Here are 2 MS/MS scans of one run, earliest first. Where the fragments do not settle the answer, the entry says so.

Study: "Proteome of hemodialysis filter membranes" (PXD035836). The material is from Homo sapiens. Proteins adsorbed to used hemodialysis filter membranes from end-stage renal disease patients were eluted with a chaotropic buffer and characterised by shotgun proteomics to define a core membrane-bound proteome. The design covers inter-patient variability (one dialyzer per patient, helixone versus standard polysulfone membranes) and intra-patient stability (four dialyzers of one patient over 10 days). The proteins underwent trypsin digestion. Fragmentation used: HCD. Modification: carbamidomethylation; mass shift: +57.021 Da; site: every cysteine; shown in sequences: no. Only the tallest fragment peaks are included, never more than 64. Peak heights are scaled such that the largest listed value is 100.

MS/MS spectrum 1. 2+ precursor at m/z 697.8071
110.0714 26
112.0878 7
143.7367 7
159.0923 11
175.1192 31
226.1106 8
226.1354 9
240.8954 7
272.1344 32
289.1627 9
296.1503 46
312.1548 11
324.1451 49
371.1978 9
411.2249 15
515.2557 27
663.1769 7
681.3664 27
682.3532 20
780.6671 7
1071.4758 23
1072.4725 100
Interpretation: HWPSEQDPENR (confidence 85%); anything else (confidence 15%)
Monoisotopic mass: 1393.6011 Da
Bond coverage: 4 of 10
Protein match: Isoform 3 of Proline-rich acidic protein 1 (PRAP1, Q96NZ9-3)
Protein positions: 34-44
Residues the ladder does not order: H1-W2, P3-D7, P8-E9
Annotation:
110.07 H immonium
112.09 R-NH3 immonium
159.09 W immonium
175.12 y(1)
272.13 y(2)-NH3
289.16 y(2)
296.15 a(2)
324.15 b(2)
515.26 y(4)
1071.48 y(9)

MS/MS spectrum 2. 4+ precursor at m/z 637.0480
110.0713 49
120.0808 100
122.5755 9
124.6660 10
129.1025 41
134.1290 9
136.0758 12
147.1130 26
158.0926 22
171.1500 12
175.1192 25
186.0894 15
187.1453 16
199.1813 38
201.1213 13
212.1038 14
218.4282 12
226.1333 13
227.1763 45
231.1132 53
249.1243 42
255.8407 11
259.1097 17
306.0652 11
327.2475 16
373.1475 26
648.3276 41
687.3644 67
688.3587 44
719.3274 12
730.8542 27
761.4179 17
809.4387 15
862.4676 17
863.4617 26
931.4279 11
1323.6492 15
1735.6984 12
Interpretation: no peptide assigned